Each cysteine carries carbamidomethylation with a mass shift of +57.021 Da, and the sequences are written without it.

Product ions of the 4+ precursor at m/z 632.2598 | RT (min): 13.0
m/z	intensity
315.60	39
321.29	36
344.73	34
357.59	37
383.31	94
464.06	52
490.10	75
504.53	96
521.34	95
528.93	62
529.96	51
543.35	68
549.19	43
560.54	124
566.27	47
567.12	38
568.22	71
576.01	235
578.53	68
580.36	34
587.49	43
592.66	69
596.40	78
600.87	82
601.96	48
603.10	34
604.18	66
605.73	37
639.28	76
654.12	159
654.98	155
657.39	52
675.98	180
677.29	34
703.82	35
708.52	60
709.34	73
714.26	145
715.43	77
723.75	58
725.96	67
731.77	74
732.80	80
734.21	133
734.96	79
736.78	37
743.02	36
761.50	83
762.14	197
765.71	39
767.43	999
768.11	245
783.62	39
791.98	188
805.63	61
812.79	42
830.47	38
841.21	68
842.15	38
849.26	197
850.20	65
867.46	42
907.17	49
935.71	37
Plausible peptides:
1) RLLCNGDN[+0.9840]DCGDQSDEANCRR - moderate
2) RLLCN[+0.9840]GDNDCGDQSDEANCRR - very low
Too few site-determining ions to place the modification firmly.
Protein: Complement component C8 beta chain (C8B, P07358) | Protein positions: 137-157
Marked peaks (top candidate):
654.12,y11 2+
734.21,y12 2+ +C
791.98,y13 2+ +D
849.26,y14 2+ +N[+0.9840]
383.31,b3 +RLL
543.35,b4 +C
657.39,b5 +N
714.26,b6 +G
715.43,b6 13C

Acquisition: Source organism: Homo sapiens. Proteolytic enzyme: trypsin. Mass spectrometer LTQ Orbitrap Elite, fragmentation CID. Fragment masses are of low resolution, good to about 0.5 m/z.